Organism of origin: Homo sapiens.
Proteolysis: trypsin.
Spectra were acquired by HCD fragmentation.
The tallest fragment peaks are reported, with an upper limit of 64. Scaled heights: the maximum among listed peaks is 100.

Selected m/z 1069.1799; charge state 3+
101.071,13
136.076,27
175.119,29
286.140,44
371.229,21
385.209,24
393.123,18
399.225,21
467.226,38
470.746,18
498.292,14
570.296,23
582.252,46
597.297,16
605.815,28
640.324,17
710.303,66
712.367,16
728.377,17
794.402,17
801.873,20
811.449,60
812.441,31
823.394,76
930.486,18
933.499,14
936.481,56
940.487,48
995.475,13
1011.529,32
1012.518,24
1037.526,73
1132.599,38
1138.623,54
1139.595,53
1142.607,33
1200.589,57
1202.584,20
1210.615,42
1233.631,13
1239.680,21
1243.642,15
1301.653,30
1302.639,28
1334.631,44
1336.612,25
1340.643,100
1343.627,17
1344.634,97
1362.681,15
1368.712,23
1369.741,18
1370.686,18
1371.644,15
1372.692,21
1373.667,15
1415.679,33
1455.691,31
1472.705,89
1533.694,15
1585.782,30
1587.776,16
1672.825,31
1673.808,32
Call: QLRDQAVEAQAC[Carbamidomethyl]YSLGNTYTLLQDYER - confident
PTMs: carbamidomethylation on C12; Calculated mass: 3204.5146 Da; Share of listed intensity explained: 53%; Protein's organism: Homo sapiens; Precursor neutral mass: 3204.518 Da
Peak labels: {"y12": 1472.705, "y6": 823.394, "y8": 1037.526, "y5": 710.303, "b7": 811.449, "y9": 1200.589, "y7": 936.481, "b10": 1139.595, "b8": 940.487, "y4": 582.252, "b11": 1210.615, "y3": 467.226, "y11": 1415.679, "b9": 1011.529, "y12-NH3": 1455.691, "y14": 1672.825, "y13": 1585.782, "y10": 1301.653, "y1": 175.119, "b11(2+)": 605.815, "immonium Y": 136.076, "b10(2+)": 570.296, "b14-H2O(2+)": 801.873, "b8(2+)": 470.746, "b6": 712.367, "b11-NH3(2+)": 597.297, "b13": 1533.694, "a1": 101.071}